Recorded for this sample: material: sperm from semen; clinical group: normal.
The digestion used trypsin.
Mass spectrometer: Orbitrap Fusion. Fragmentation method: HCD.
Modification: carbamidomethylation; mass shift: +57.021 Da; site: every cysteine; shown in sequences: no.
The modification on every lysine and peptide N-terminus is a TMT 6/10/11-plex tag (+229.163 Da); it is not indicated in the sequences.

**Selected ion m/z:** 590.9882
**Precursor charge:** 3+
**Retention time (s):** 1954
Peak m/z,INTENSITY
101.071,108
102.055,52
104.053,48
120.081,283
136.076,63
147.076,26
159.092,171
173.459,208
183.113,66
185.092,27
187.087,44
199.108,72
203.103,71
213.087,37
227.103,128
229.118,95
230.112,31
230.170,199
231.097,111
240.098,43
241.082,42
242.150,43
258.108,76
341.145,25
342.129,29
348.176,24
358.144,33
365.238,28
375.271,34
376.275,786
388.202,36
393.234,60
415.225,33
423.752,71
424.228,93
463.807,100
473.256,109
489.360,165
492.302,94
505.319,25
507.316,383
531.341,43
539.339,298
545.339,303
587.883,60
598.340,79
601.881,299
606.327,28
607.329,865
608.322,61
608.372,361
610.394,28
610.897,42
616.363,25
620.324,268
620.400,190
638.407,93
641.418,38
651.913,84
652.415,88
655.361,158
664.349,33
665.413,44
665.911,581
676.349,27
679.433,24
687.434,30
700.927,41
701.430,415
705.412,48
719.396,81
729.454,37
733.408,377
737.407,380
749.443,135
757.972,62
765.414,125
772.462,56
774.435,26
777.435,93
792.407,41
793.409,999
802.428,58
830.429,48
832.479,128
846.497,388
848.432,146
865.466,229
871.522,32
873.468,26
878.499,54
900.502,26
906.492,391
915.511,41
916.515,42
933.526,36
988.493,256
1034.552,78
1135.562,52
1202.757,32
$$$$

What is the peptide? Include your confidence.
YVDWIQETMK
Match probability: 99%

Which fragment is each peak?
101.071 -> imm(Q); 102.055 -> imm(E); 104.053 -> imm(M); 136.076 -> imm(Y); 159.092 -> imm(W); 230.170 -> whole tag; 365.238 -> a1; 376.275 -> y1; 393.234 -> b1; 424.228 -> y5-H2O^2+; 492.302 -> b2; 507.316 -> y2; 607.329 -> b3; 719.396 -> y4-H2O; 737.407 -> y4; 765.414 -> a4; 793.409 -> b4; 848.432 -> y5-NH3; 865.466 -> y5; 878.499 -> a5; 906.492 -> b5; 1034.552 -> b6
Apparently also in the isolation window: DGPVGFADFVYK, 3+, precursor 591.66. Ions: 539.339 -> y2; 598.340 -> b4; 638.407 -> y3; 655.361 -> b5; 802.428 -> b6; 873.468 -> b7; 900.502 -> y5; 988.493 -> b8; 1135.562 -> b9